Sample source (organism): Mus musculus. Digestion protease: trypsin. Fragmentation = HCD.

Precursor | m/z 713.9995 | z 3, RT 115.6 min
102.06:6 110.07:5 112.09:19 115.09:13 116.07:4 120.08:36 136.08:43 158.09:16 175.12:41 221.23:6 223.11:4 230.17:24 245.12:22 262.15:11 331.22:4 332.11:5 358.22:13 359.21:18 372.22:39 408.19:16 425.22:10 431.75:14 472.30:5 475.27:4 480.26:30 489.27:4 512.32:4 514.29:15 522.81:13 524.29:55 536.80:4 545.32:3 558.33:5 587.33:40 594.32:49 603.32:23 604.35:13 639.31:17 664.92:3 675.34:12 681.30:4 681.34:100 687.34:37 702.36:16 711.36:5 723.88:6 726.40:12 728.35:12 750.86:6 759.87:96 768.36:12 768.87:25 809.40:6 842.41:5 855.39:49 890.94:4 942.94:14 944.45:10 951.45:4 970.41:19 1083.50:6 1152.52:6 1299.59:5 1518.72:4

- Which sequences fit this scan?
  {"(+229.16)-ELDRFS(+79.97)LDSEDVYSR": "99%"}

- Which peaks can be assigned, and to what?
  102.06 imm. E; 112.09 imm. R-NH3; 120.08 imm. F; 136.08 imm. Y; 158.09 y1-NH3; 175.12 y1; 230.17 whole tag; 245.12 y2-NH3; 262.15 y2; 331.22 a1; 332.11 internal DSE; 359.21 b1; 372.22 b4 2+; 408.19 y3-NH3; 425.22 y3; 472.30 b2; 480.26 b6-H3PO4 2+; 524.29 y4; 536.80 b7-H3PO4 2+; 587.33 b3; 594.32 b8-H3PO4 2+; 639.31 y5; 681.34 precursor-H3PO4 3+; 702.36 b10-H3PO4 2+; 726.40 b4-NH3; 728.35 y12-H3PO4 2+; 759.87 b11-H3PO4 2+; 768.36 y6; 809.40 b12-H3PO4 2+; 842.41 y14-H3PO4 2+; 855.39 y7; 890.94 b13-H3PO4 2+; 970.41 y8; 1083.50 y9; 1152.52 y10-H3PO4; 1299.59 y11-H3PO4

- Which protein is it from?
  SH3 and multiple ankyrin repeat domains protein 2 (Shank2, Q80Z38), residues 581 to 595.